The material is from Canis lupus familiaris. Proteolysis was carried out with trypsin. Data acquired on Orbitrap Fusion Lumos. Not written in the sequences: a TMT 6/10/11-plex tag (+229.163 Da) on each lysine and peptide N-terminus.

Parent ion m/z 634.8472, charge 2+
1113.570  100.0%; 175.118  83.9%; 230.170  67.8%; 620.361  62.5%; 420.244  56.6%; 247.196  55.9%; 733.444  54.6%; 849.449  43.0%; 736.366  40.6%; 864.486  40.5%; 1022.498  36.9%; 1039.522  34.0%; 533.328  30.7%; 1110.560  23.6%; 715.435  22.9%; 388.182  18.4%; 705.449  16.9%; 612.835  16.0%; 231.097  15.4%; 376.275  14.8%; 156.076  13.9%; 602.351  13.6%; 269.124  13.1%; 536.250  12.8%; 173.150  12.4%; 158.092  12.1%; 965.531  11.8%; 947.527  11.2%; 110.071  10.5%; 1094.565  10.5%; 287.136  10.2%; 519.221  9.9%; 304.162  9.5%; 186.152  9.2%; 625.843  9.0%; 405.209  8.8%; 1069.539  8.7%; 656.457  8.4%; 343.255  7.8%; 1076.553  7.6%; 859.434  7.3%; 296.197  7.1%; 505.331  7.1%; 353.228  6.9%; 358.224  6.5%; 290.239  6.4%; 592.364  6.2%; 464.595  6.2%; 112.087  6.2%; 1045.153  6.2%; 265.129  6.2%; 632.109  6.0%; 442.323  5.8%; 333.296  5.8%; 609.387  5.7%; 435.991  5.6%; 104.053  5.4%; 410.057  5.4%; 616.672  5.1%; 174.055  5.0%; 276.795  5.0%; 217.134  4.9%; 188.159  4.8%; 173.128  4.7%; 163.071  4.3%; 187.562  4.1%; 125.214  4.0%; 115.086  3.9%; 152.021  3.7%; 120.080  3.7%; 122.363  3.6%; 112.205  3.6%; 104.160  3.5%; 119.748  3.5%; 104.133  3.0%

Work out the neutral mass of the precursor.
1267.680 Da, found by subtracting 1.00728 from the m/z and multiplying the difference by 2.

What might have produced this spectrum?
{"W(+3.99)ISIMTER": 0.90}

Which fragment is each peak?
m/z 104.053: imm M
m/z 112.087: imm R-NH3
m/z 158.092: y1-NH3
m/z 175.118: y1
m/z 230.170: intact tag
m/z 231.097: TE internal
m/z 287.136: y2-NH3
m/z 304.162: y2
m/z 388.182: y3-NH3
m/z 405.209: y3
m/z 420.244: b1
m/z 505.331: a2
m/z 519.221: y4-NH3
m/z 533.328: b2
m/z 536.250: y4
m/z 592.364: a3
m/z 602.351: b3-H2O
m/z 620.361: b3
m/z 625.843: p-H2O^2+
m/z 705.449: a4
m/z 715.435: b4-H2O
m/z 733.444: b4
m/z 736.366: y6
m/z 849.449: y7
m/z 864.486: b5
m/z 947.527: b6-H2O
m/z 965.531: b6
m/z 1094.565: b7

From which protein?
Annexin A2 (ANXA2, Q6TEQ7), residues 213 to 220 (shared; other genes: 5).

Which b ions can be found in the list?
b1, b2, b3, b4, b5, b6 and b7.

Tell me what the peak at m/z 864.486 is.
You are looking at b5 at m/z 864.486, which corresponds to the first 5 residues (WISIM), charge 1+.

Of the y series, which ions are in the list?
y1, y2, y3, y4, y6 and y7.